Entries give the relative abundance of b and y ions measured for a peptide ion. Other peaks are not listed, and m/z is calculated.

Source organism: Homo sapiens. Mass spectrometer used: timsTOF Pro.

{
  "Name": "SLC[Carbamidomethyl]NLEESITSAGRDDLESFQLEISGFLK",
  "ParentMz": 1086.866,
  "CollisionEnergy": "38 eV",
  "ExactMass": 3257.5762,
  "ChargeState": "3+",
  "ms2": [[361.154, 100, "b3"], [588.281, 53, "b5"], [664.403, 51, "y6"], [717.324, 47, "b6"], [1046.482, 56, "b9"], [1113.005, 62, "b20^2"], [1147.530, 42, "b10"], [1207.116, 65, "y22^2"]]
}

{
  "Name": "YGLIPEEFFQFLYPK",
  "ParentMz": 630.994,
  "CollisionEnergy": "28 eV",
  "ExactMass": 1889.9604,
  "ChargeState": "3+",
  "ms2": [[221.092, 100, "b2"], [244.166, 64, "y2"], [795.440, 59, "y6"], [802.398, 70, "b7"], [949.467, 33, "b8"], [1089.577, 91, "y8"]]
}

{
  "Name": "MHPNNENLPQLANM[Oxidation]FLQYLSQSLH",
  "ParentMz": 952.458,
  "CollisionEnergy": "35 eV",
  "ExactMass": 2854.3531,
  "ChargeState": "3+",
  "ms2": [[356.193, 92, "y3"], [571.283, 63, "y5"], [810.867, 16, "b14^2"], [884.401, 28, "b15^2"], [904.954, 48, "y15^2"], [953.480, 28, "y16^2"], [975.489, 49, "y8"], [1143.046, 100, "b19^2"]]
}

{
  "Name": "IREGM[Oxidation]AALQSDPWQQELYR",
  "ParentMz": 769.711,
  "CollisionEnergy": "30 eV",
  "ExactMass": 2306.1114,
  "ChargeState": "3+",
  "ms2": [[338.182, 22, "y2"], [373.187, 63, "b7^2"], [418.717, 44, "y6^2"], [451.266, 15, "y3"], [493.758, 30, "b9^2"], [537.274, 38, "b10^2"], [560.283, 100, "y8^2"], [580.309, 53, "y4"], [594.788, 34, "b11^2"], [603.292, 23, "b5"], [617.796, 37, "y9^2"], [643.314, 47, "b12^2"], [661.312, 22, "y10^2"], [674.329, 14, "b6"], [708.367, 31, "y5"], [725.341, 20, "y11^2"], [736.354, 19, "b13^2"], [745.366, 20, "b7"], [781.884, 41, "y12^2"], [800.383, 35, "b14^2"], [836.426, 27, "y6"], [858.450, 16, "b8"], [864.412, 33, "b15^2"], [928.933, 23, "b16^2"], [985.475, 38, "b17^2"], [986.509, 20, "b9"], [1019.470, 30, "y17^2"], [1022.505, 30, "y7"], [1119.558, 17, "y8"], [1188.568, 29, "b11"]]
}